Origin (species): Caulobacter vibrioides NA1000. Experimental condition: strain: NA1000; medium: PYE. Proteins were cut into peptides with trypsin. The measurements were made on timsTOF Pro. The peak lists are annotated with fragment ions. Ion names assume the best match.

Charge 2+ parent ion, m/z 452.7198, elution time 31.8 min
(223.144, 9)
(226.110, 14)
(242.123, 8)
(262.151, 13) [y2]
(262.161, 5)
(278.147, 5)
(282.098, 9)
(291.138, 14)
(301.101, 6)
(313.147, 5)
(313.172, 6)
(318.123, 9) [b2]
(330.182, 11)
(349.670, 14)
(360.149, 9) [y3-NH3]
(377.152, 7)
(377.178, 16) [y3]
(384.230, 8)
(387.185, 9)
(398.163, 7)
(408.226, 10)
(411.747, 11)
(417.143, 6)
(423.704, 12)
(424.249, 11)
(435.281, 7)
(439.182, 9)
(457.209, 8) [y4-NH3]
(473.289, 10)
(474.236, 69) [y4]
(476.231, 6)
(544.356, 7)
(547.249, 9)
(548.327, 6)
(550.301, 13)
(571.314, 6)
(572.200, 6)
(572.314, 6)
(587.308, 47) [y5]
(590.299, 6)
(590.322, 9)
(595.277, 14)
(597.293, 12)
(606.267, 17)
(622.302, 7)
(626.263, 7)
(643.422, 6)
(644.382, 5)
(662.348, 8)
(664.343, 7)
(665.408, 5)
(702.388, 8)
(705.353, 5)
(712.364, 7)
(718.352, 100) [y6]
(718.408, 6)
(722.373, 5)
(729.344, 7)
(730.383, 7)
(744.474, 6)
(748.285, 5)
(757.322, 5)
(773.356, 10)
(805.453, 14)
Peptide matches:
1. WMIPDSR 0.99
Modified residues: none; Molecular formula: C40H61N11O11S; Theoretical neutral mass: 903.4273 Da; Precursor mass error: -2.5 ppm; Protein: N-acetylmuramoyl-L-alanine amidase (CCNA_02650, A0A0H3CAA9); Protein's organism: Caulobacter vibrioides; Precursor neutral mass: 903.425 Da